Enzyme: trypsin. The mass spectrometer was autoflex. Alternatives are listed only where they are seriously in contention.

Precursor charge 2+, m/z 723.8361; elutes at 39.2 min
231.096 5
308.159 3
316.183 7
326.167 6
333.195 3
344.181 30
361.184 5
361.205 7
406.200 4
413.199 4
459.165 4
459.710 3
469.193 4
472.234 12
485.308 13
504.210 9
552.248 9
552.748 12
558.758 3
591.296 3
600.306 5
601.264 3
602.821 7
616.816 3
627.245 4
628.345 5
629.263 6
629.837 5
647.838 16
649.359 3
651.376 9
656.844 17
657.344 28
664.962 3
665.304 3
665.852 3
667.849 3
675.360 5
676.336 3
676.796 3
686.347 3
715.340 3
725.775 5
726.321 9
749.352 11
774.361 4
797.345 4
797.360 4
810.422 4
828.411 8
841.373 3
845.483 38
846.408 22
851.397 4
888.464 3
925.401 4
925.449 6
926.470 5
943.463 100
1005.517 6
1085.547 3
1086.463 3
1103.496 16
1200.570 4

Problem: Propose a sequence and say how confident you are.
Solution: {"[Acetyl]-STLC[Carbamidomethyl]PPPS[Phospho]PAVAK": "almost certain, 99%"}

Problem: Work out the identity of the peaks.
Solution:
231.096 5 b2
308.159 3 none
316.183 7 a3
326.167 6 b3-H2O
333.195 3 none
344.181 30 b3
361.184 5 none
361.205 7 none
406.200 4 none
413.199 4 none
459.165 4 int(PPPS[Phospho])
459.710 3 none
469.193 4 none
472.234 12 y9(2+)
485.308 13 y5
504.210 9 b4
552.248 9 y10(2+)
552.748 12 y10(2+) M+1
558.758 3 none
591.296 3 none
600.306 5 none
601.264 3 b5
602.821 7 none
616.816 3 none
627.245 4 none
628.345 5 none
629.263 6 int(PPS[Phospho]PAV)
629.837 5 none
647.838 16 none
649.359 3 none
651.376 9 y7-H3PO4
656.844 17 none
657.344 28 none
664.962 3 none
665.304 3 none
665.852 3 none
667.849 3 none
675.360 5 none
676.336 3 none
676.796 3 none
686.347 3 none
715.340 3 none
725.775 5 none
726.321 9 none
749.352 11 y7
774.361 4 none
797.345 4 none
797.360 4 none
810.422 4 none
828.411 8 none
841.373 3 none
845.483 38 y9-H3PO4
846.408 22 y8
851.397 4 none
888.464 3 none
925.401 4 none
925.449 6 y9-H2O
926.470 5 none
943.463 100 y9
1005.517 6 y10-H3PO4
1085.547 3 none
1086.463 3 y10-NH3
1103.496 16 y10
1200.570 4 none